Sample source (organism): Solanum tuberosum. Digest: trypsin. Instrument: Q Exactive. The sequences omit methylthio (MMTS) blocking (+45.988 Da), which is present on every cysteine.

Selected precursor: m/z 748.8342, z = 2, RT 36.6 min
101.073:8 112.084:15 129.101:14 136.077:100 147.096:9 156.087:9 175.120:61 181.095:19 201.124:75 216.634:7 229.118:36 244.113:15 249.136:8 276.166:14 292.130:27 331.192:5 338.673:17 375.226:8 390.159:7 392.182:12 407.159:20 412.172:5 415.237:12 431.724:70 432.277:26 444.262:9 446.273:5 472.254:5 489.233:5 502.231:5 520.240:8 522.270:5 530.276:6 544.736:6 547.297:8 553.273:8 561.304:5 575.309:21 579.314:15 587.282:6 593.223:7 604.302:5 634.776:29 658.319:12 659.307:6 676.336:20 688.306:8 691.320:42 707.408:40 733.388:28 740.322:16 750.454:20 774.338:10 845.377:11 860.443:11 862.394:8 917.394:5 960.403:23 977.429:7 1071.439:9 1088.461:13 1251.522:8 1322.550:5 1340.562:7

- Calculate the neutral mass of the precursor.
  The value is 1495.654 Da, the product of (m/z − 1.00728) and 2.

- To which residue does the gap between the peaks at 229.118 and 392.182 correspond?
  Between the peaks lies a gap of 163.064, matching tyrosine (Y), for which the residue mass is 163.063.

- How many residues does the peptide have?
  Number of residues: 12.

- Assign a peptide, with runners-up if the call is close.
  DIYQDADEDTRR, probability 99%

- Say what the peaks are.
  175.12 y_1 | 547.30 y_4 | 676.34 y_5 | 862.39 y_7 | 977.43 y_8 | 634.78 y_10++ | 691.32 y_11++ | 229.12 b_2 | 392.18 b_3 | 520.24 b_4 | 1322.55 b_11 | 415.24 y_3-NH3 | 658.32 y_5-H2O | 659.31 y_5-NH3 | 774.34 y_6-NH3 | 845.38 y_7-NH3 | 960.40 y_8-NH3 | 1088.46 y_9-NH3 | 544.74 y_9-NH3++ | 1251.52 y_10-NH3 | 502.23 b_4-H2O | 201.12 a_2 | 740.32 p-NH3++ | 292.13 internal YQ | 407.16 internal YQD | 136.08 imm. Y

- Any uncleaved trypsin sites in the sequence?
  The sequence shows 1: after R11.

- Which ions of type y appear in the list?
  y1, y4, y5, y7, y8, y10 and y11.

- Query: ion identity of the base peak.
  m/z: 136.077 | Ion: imm. Y | Description: the immonium ion of tyrosine

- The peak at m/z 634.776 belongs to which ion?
  The signal at m/z 634.776 corresponds to y_10++, namely the last 10 residues (YQDADEDTRR), charge 2+.